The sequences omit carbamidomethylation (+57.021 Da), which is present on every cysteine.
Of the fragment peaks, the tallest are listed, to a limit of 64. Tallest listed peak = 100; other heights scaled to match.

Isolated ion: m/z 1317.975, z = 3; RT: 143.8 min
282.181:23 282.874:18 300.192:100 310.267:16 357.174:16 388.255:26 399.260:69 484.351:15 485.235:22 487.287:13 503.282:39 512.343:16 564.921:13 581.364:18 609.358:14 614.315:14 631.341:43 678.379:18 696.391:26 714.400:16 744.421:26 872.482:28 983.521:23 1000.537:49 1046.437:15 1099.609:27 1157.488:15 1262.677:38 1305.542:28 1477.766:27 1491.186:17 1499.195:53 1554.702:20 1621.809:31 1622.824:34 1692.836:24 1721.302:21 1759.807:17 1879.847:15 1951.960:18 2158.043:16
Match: SVIVLDSLQPGMFHFDDVMQAGSSQYVQQLQDLQK
Certainty: 99%
Modified residues: none
Monoisotopic mass: 3950.9183 Da
Intensity explained: 78%
Bond coverage: 17 of 34
Protein match: Medium-chain acyl-CoA ligase ACSF2, mitochondrial (ACSF2, A0A671YHJ5)
Residues: 212-246
Species: Sparus aurata
Order not fixed by the main ion series: S1-I3, D6-S7, L8-Q9, P10-V18, M19-Q20, G22-S23, S24-Q25, L33-K35
Fragment ions:
y3 +LQK: 388.255
y4 +D: 503.282
y5 +Q: 631.341
y6 +L: 744.421
y7 +Q: 872.482
y8 +Q: 1000.537
y9 +V: 1099.609
y10 +Y: 1262.677
y12 +SQ: 1477.766
y14 +GS: 1621.809
y15 +A: 1692.836
y17 +MQ: 1951.960
y26^2: 1499.195
b3 +SVI: 300.192
b4 +V: 399.260
b5 +L: 512.343
b7 +DS: 714.400
y5-NH3: 614.315
y8-NH3: 983.521
y27-NH3^2: 1554.702
b3-H2O: 282.181
b6-H2O: 609.358
b7-H2O: 696.391
a5: 484.351
internal-LQD: 357.174
internal-QLQD: 485.235
y14+i: 1622.824

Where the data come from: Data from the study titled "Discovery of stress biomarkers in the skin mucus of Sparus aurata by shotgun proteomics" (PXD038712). The biological source of the sample is Sparus aurata. Recorded for this sample: material: skin mucus; treatment: hypoxia. Digestion was done with trypsin. Analysis was carried out on Q Exactive.